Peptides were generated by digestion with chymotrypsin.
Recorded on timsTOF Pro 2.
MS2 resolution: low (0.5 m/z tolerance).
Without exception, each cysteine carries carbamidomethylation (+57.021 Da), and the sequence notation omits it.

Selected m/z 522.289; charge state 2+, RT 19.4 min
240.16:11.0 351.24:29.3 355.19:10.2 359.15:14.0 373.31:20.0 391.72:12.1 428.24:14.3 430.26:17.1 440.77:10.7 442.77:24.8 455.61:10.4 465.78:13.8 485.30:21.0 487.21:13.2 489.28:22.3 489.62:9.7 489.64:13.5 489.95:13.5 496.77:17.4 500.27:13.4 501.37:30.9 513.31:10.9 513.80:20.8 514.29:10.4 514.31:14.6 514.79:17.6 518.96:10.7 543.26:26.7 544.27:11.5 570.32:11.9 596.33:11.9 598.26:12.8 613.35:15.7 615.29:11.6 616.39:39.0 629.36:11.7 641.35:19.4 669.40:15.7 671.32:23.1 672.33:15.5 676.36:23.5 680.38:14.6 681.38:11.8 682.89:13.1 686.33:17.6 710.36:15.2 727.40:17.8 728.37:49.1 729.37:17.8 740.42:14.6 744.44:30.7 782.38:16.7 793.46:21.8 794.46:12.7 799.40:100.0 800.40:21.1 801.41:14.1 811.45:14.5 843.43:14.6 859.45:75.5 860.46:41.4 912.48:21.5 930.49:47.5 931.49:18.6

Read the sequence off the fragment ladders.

Since the precursor at m/z 522.289 has charge 2+, its neutral mass is 1042.563 Da.

y ladder (C-terminus first), start = water + proton (19.018):
y(n) 373.31: +354.29 = an unread stretch
y(n) 501.37: +128.06 = K/Q
y(n) 616.39: +115.02 = D
y(n) 744.44: +128.05 = K/Q
y(n) 859.45: +115.01 = D
y(n) 930.49: +71.04 = A
Gap from the last y ion to MH+: 113.08 = L/I

b series | from N-terminus | start H+ (1.007):
b(n) 428.24: +427.23 = an unread stretch
b(n) 543.26: +115.02 = D
b(n) 671.32: +128.06 = K/Q
b(n) 799.40: +128.08 = K/Q
b(n) 912.48: +113.08 = L/I
MH+ - H2O - last b ion: 113.08 = L/I

The peptide LADQDQKIL is the match, with a theoretical mass of 1042.566 Da. The steps do not tell L from I or K from Q, so the letters chosen there are not shown by the ladders.

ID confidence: 0.98
Peak labels:
  373.31 y3
  501.37 y4
  616.39 y5
  744.44 y6
  859.45 y7
  430.26 y7^2
  930.49 y8
  465.78 y8^2
  428.24 b4
  543.26 b5
  671.32 b6
  799.40 b7
  912.48 b8
  727.40 y6-NH3
  782.38 b7-NH3
  513.31 prec-H2O^2
  544.27 b5 M+1
  800.40 b7 M+1
  860.46 y7 M+1
  931.49 y8 M+1